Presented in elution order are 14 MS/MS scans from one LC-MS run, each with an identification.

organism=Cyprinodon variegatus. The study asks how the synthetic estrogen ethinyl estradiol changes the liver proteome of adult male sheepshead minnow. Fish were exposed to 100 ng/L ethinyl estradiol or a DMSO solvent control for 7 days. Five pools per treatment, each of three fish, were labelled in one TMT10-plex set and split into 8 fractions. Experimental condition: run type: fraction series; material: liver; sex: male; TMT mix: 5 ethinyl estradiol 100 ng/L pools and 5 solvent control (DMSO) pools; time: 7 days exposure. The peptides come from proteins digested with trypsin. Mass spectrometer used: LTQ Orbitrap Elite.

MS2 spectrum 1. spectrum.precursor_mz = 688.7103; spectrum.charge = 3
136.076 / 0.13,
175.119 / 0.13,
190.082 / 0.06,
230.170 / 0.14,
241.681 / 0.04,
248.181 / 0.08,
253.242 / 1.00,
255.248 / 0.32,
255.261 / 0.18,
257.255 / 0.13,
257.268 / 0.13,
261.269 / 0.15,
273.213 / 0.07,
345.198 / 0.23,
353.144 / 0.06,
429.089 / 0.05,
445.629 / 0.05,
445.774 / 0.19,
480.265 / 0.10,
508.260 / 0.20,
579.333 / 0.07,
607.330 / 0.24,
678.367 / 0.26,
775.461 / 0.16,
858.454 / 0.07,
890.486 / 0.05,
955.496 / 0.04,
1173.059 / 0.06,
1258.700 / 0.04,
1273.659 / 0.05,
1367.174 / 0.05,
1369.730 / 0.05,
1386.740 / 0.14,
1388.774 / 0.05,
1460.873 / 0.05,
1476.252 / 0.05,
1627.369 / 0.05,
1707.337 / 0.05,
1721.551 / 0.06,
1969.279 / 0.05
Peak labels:
175.119,y1
775.461,y4
890.486,y5
345.198,b1
508.260,b2
607.330,b3
678.367,b4
1369.730,y10-NH3
858.454,b6-H2O
480.265,a2
579.333,a3
136.076,Y immonium
230.170,intact tag
Hits:
#1 (tmt)-DYVAPTANLDQK(tmt)DR [99%]

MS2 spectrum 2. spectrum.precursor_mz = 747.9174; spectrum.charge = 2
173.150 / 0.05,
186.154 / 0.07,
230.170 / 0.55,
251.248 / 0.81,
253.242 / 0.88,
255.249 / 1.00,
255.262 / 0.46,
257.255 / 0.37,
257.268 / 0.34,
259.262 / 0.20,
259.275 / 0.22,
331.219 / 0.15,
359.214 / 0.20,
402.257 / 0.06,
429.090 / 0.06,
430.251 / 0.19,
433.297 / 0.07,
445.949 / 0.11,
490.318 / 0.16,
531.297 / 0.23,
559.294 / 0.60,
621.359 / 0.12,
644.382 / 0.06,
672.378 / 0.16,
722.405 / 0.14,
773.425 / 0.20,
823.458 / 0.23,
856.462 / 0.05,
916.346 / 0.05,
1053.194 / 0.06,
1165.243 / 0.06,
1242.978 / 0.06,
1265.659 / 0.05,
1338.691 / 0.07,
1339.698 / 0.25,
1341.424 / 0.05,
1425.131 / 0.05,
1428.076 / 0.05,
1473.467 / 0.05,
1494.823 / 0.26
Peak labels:
433.297,y2
490.318,y3
621.359,y4
722.405,y5
823.458,y6
359.214,b1
430.251,b2
559.294,b3
672.378,b4
773.425,b5
856.462,b6-H2O
331.219,a1
402.257,a2
531.297,a3
644.382,a4
1494.823,prec
230.170,intact tag
Hits:
#1 (tmt)-EAEITTMGGK(tmt) [99%]

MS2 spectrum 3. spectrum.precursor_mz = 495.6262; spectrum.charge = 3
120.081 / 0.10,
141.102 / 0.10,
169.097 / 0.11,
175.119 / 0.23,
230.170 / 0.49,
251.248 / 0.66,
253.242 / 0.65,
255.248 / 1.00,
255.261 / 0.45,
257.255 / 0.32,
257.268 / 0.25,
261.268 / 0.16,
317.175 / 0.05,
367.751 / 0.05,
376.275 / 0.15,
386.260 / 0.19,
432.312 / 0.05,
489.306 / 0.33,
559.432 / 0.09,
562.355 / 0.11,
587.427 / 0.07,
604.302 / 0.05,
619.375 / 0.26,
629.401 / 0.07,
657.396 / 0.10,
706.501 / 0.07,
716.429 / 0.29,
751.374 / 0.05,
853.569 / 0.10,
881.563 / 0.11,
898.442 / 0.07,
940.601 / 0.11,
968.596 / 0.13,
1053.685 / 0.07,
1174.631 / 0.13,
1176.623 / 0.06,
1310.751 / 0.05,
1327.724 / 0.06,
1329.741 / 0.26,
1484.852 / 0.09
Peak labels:
175.119,y1
604.302,y5
751.374,y6
898.442,y7
587.427,b1
367.751,b2^2
881.563,b3
968.596,b4
1310.751,b7
559.432,a1
706.501,a2
853.569,a3
940.601,a4
1484.852,prec
120.081,F immonium
230.170,intact tag
Hits:
#1 (tmt)-K(tmt)FFSLNDR [90%]

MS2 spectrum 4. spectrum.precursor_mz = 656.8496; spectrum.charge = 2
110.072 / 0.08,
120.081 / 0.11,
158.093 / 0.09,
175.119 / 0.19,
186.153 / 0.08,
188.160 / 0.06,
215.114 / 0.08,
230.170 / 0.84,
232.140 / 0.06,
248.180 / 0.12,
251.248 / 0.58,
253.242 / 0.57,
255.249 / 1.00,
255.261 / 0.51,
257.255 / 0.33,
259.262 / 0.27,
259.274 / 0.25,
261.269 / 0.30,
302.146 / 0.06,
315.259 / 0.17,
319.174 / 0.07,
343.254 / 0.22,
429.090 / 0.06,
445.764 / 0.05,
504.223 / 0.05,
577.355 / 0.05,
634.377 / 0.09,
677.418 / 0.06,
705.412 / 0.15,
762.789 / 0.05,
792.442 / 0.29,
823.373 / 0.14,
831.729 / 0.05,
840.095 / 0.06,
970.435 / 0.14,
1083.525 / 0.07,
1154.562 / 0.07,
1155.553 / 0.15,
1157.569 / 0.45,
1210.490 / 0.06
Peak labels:
175.119,y1
232.140,y2
319.174,y3
823.373,y9
970.435,y10
343.254,b1
577.355,b3
634.377,b4
705.412,b5
792.442,b6
158.093,y1-NH3
215.114,y2-NH3
302.146,y3-NH3
504.223,y5-NH3
315.259,a1
677.418,a5
120.081,F immonium
230.170,intact tag
Hits:
#1 (tmt)-LFSGASMASGR [99%]

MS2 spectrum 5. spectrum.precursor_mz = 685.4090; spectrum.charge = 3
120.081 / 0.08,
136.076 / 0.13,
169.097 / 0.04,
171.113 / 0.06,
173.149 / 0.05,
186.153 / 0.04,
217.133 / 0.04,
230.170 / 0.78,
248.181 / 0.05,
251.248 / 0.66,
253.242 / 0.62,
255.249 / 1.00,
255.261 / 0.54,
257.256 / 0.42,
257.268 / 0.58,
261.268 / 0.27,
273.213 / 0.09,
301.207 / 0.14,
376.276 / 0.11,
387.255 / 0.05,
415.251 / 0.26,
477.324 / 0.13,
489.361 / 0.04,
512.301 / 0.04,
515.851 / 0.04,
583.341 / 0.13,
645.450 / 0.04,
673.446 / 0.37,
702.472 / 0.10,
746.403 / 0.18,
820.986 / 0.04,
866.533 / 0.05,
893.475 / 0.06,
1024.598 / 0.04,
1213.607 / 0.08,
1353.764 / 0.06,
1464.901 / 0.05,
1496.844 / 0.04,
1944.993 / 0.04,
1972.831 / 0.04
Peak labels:
376.276,y1
477.324,y2
673.446,y4
515.851,y5^2
301.207,b1
415.251,b2
512.301,b3
583.341,b4
746.403,b5
893.475,b6
273.213,a1
387.255,a2
120.081,F immonium
136.076,Y immonium
230.170,intact tag
Hits:
#1 (tmt)-ANPAYFMK(tmt)PVTK(tmt) [99%]

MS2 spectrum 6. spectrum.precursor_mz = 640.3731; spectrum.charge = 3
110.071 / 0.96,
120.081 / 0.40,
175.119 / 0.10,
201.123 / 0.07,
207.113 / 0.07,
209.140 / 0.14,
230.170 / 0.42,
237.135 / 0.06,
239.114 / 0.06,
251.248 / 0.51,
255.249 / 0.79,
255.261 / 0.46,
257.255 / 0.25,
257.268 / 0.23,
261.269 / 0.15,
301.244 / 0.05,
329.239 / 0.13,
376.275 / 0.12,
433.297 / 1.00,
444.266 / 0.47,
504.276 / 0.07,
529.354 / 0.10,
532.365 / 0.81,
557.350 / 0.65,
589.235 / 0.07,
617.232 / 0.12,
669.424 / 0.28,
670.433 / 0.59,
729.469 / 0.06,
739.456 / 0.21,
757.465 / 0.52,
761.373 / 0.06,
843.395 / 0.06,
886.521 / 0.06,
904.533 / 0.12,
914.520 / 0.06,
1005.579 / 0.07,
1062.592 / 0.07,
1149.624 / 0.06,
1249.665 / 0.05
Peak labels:
376.275,y1
433.297,y2
532.365,y3
669.424,y4
914.520,y7
1249.665,y10
329.239,b1
444.266,b2
557.350,b3
670.433,b4
757.465,b5
904.533,b6
1005.579,b7
1062.592,b8
1149.624,b9
739.456,b5-H2O
886.521,b6-H2O
301.244,a1
529.354,a3
729.469,a5
201.123,int LS
209.140,int HV-CO
237.135,int HV
239.114,int TH
110.071,H immonium
120.081,F immonium
230.170,intact tag
Hits:
#1 (tmt)-VDLLSFTGSTHVGK(tmt) [99%]

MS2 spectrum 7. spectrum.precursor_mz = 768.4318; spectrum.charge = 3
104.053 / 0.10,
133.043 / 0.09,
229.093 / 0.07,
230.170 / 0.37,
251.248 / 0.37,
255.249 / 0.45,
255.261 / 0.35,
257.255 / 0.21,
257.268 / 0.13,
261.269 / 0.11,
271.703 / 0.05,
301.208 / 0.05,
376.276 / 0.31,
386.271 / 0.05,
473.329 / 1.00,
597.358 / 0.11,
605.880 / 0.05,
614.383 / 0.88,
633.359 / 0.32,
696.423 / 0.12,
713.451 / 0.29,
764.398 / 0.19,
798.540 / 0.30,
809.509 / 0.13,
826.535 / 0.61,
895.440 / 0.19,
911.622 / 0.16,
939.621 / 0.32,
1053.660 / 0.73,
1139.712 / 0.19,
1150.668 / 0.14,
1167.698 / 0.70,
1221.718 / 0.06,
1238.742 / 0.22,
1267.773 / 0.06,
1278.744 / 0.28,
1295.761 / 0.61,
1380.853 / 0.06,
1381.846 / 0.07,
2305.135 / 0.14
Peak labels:
376.276,y1
473.329,y2
633.359,y3
764.398,y4
895.440,y5
386.271,b1
614.383,b3
713.451,b4
826.535,b5
939.621,b6
1053.660,b7
1167.698,b8
1238.742,b9
1295.761,b10
597.358,b3-NH3
696.423,b4-NH3
809.509,b5-NH3
1150.668,b8-NH3
1221.718,b9-NH3
1278.744,b10-NH3
798.540,a5
911.622,a6
1139.712,a8
1267.773,a10
229.093,int NN
104.053,M immonium
133.043,C(cam) immonium
230.170,intact tag
Hits:
#1 (tmt)-RLDVLINNAGIMMC(cam)PK(tmt) [99%]

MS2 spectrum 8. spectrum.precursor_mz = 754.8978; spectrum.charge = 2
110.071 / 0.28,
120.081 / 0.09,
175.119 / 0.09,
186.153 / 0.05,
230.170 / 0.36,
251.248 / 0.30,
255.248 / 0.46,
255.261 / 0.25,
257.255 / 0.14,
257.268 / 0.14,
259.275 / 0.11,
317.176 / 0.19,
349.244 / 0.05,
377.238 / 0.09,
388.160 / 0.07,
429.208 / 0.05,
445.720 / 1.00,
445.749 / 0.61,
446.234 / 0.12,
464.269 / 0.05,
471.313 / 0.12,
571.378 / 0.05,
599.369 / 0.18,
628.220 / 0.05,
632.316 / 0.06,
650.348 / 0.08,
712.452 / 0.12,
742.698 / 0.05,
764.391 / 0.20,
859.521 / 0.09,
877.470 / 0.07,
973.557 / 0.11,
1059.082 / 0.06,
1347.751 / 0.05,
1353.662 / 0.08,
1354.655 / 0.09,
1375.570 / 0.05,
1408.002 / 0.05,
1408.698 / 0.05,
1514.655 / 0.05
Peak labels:
175.119,y1
446.234,y4
632.316,y5
377.238,b1
464.269,b2
650.348,b3
764.391,b4
877.470,b5
429.208,y4-NH3
349.244,a1
120.081,F immonium
230.170,intact tag
Hits:
#1 (tmt)-FSWNLWPSSR [99%]

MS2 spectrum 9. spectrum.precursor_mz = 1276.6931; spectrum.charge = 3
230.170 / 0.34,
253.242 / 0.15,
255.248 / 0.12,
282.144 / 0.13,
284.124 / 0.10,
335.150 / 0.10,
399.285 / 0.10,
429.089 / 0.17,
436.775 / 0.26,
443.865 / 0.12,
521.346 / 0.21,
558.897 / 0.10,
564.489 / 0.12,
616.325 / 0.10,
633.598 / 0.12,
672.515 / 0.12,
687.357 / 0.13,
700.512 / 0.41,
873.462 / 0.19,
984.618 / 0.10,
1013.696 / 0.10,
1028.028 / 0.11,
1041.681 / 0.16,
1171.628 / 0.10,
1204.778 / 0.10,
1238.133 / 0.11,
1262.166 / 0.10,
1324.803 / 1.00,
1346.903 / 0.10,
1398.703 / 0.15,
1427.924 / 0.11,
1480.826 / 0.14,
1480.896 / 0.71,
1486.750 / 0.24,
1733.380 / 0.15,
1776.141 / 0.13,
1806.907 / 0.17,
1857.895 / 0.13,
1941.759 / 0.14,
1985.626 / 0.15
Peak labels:
335.150,y2
616.325,y5
687.357,y6
873.462,y8
1486.750,y14
700.512,b2
399.285,b3^2
1041.681,b5
521.346,b5^2
1324.803,b8
1480.896,b10
1398.703,y13-NH3
672.515,a2
1013.696,a5
284.124,int PAD
230.170,intact tag
Hits:
#1 (tmt)-LK(tmt)PPFPADVGVFGC(cam)PTTVANVETVSVAPAIC(cam)R [90%]

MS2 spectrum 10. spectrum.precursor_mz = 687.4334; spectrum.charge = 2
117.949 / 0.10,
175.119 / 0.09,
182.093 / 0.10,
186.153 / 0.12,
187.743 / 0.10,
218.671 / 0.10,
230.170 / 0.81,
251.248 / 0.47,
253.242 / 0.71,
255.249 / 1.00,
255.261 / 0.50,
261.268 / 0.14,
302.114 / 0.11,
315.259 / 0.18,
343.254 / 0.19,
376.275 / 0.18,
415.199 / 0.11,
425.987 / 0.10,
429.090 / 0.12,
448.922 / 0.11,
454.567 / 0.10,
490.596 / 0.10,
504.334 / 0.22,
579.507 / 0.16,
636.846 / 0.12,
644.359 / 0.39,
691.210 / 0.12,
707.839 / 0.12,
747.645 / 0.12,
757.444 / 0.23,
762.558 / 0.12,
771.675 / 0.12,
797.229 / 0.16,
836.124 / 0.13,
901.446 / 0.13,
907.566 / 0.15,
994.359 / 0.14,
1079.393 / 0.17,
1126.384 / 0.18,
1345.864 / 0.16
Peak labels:
376.275,y1
504.334,y3
343.254,b1
644.359,b3
757.444,b4
315.259,a1
230.170,intact tag
Hits:
#1 (tmt)-LWDLIAGK(tmt) [95%]

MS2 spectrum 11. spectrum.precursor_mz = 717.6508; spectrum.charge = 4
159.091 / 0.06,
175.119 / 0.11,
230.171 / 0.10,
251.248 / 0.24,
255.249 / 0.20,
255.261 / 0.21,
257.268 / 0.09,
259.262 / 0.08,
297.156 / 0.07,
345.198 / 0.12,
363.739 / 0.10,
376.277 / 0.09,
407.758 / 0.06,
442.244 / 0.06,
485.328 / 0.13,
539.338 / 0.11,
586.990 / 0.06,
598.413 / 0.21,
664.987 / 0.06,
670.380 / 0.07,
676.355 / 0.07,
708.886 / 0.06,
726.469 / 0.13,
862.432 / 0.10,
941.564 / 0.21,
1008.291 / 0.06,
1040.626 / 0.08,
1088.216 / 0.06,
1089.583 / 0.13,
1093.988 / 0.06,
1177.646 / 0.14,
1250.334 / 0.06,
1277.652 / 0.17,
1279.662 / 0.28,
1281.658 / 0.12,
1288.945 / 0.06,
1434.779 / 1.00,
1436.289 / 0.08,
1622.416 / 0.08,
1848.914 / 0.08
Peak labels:
376.277,y1
539.338,y2
670.380,y3
485.328,b3
598.413,b4
726.469,b5
941.564,b8
1040.626,b9
230.171,intact tag
Hits:
#1 (tmt)-IAALQSAGVVVSMSPAQLGSTMYK(tmt) [90%]

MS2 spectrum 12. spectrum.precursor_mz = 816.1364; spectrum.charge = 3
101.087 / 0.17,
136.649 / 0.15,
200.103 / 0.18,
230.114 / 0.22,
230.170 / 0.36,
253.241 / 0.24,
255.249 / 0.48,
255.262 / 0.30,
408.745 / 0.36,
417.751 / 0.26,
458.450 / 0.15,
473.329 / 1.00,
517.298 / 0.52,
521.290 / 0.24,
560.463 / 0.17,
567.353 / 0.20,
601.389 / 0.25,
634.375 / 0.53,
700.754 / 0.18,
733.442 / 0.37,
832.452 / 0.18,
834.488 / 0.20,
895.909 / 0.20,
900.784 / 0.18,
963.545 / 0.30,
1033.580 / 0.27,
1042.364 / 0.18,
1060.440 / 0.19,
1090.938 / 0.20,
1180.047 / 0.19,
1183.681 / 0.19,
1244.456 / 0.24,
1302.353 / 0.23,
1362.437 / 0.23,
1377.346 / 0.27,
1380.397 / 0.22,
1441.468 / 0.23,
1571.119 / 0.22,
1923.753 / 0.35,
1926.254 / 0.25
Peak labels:
473.329,y2
601.389,y4
832.452,y6
963.545,y17^2
521.290,b3
634.375,b4
733.442,b5
834.488,b6
1033.580,b8
230.170,intact tag
Hits:
#1 (tmt)-GSFLVTQAVAQALVAC(cam)GAPK(tmt) [90%]

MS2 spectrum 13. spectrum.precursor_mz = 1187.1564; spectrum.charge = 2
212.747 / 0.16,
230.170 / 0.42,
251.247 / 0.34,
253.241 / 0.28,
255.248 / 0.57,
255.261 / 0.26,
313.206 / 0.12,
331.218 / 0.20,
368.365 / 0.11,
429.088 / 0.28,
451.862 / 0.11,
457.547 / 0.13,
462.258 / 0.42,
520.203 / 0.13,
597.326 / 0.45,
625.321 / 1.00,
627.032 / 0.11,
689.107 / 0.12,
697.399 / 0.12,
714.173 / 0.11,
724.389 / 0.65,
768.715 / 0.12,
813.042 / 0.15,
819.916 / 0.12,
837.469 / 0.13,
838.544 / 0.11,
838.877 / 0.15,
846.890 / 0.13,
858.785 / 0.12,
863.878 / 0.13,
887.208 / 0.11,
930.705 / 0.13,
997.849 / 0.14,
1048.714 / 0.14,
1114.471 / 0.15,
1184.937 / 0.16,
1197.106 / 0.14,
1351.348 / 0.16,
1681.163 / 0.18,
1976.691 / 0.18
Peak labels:
331.218,b1
462.258,b2
625.321,b3
724.389,b4
837.469,b5
597.326,a3
230.170,intact tag
Hits:
#1 (tmt)-TMYVIPFSMGPVGSTLSK(tmt) [90%]

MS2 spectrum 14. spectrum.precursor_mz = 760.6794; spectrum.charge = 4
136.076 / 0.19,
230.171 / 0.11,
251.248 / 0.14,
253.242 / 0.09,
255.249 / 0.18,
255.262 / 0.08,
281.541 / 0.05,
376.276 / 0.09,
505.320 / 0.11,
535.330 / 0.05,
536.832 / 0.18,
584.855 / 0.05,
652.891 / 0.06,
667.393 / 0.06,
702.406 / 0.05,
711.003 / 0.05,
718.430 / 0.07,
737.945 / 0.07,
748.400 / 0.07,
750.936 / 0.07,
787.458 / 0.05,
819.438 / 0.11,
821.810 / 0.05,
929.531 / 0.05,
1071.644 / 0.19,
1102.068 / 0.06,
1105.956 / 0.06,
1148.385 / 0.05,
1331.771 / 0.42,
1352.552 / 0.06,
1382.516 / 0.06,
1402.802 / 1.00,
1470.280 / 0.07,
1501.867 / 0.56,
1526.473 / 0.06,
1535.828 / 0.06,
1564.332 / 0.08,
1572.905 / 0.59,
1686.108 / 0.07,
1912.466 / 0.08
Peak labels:
376.276,y1
505.320,y2
748.400,y4
819.438,y5
1071.644,b7
584.855,b8^2
1331.771,b9
1402.802,b10
1501.867,b11
1572.905,b12
136.076,Y immonium
230.171,intact tag
Hits:
#1 (tmt)-RLPFLTNPYAVAITSYALANEEK(tmt) [90%]